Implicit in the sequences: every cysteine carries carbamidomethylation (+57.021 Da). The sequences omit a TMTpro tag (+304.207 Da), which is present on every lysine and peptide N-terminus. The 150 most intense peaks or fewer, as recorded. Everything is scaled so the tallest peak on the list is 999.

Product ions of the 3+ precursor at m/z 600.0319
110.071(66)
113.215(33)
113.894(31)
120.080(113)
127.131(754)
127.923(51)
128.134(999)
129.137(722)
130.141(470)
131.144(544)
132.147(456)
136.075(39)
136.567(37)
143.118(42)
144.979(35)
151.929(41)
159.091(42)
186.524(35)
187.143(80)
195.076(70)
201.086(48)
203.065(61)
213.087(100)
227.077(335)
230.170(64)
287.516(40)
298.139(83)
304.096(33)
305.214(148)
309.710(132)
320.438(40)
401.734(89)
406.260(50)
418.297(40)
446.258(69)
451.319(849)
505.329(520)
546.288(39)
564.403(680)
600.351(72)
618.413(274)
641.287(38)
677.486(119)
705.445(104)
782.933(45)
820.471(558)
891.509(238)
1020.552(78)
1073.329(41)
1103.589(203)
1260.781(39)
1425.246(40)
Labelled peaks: 451.319: y1+ +K; 564.403: y2+ +L; 677.486: y3+ +L; 406.260: b1+ +T; 505.329: b2+ +V; 618.413: b3+ +L; 705.445: b4+ +S; 820.471: b5+ +D; 891.509: b6+ +A; 1020.552: b7+ +E; 1103.589: b8-H2O+; 201.086: int(AE); 203.065: int(SD); 305.214: cleaved tag; 127.131: reporter ion; 128.134: reporter ion; 129.137: reporter ion; 130.141: reporter ion; 131.144: reporter ion; 132.147: reporter ion
Call: TVLSDAETLLK
Estimated confidence: 0.99
Mods: only the fixed ones; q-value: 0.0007; Measured neutral mass: 1797.074 Da; Order not shown by the fragments: none

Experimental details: The digest was prepared with trypsin. Data were collected on Orbitrap Exploris 480. The software merged each recognised isotope cluster into one peak at charge 1.